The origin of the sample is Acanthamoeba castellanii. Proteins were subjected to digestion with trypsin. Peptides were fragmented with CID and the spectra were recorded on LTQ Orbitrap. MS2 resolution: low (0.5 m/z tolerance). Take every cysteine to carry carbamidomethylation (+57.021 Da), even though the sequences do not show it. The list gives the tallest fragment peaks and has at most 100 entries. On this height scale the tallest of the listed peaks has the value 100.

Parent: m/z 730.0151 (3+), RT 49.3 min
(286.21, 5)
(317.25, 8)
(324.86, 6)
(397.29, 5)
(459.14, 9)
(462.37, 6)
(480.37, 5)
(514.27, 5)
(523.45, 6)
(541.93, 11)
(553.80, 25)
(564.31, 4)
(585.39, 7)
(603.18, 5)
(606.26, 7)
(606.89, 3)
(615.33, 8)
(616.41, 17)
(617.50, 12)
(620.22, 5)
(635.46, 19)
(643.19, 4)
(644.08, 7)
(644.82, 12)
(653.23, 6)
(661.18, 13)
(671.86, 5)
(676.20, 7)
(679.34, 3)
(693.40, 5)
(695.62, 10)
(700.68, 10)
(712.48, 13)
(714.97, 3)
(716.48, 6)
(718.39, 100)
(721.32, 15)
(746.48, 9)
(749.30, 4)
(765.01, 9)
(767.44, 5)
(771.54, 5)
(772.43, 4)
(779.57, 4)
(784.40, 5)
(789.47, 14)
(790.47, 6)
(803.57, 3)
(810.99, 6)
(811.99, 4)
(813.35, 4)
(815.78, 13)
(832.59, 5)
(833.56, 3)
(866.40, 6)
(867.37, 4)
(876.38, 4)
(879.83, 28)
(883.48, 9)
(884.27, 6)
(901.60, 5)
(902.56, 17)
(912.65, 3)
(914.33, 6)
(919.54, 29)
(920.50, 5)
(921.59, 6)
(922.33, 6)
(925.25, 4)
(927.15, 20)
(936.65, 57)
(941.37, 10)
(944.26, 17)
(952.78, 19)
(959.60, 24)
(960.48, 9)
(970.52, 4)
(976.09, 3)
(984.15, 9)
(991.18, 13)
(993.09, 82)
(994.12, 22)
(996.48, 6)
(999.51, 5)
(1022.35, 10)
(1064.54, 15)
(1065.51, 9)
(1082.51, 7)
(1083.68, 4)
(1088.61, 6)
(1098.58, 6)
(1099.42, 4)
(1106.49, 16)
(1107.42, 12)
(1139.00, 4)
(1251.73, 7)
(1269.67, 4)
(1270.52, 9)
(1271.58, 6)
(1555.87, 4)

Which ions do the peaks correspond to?
718.39 b7; 993.09 b19++; 936.65 b18++; 919.54 y9; 879.83 y17++ or b17++; 553.80 b11++; 959.60 b10; 944.26 y18++; 616.41 y6; 902.56 b9 or y9-NH3; 1106.49 b11; 789.47 b8; 661.18 b6; 815.78 b16++; 1107.42 b11 isotope; 541.93 y10++; 700.68 y13++; 960.48 b10 isotope; 984.15 b19-H2O++; 317.25 y3; 615.33 y11++; 644.08 y12++; 1082.51 y10; 1088.61 b11-H2O; 790.47 b8 isotope; 514.27 b5-H2O; 480.37 b10++; 832.59 y8; 901.60 y9-H2O; 920.50 y9 isotope; 1083.68 y10 isotope; 1269.67 b12

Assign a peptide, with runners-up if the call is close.
#1 TAEETEGALGFYSTDGELLGK | very high, 99%

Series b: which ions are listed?
b6, b7, b8, b10, b11, b12, b16, b18 and b19.

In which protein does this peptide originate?
Leucine-binding protein domain-containing protein (ACA1_279470, L8H749), residues 32 to 52.

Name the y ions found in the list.
y3, y6, y8, y9, y10, y11, y12, y13 and y18.

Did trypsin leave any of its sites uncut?
Zero missed sites.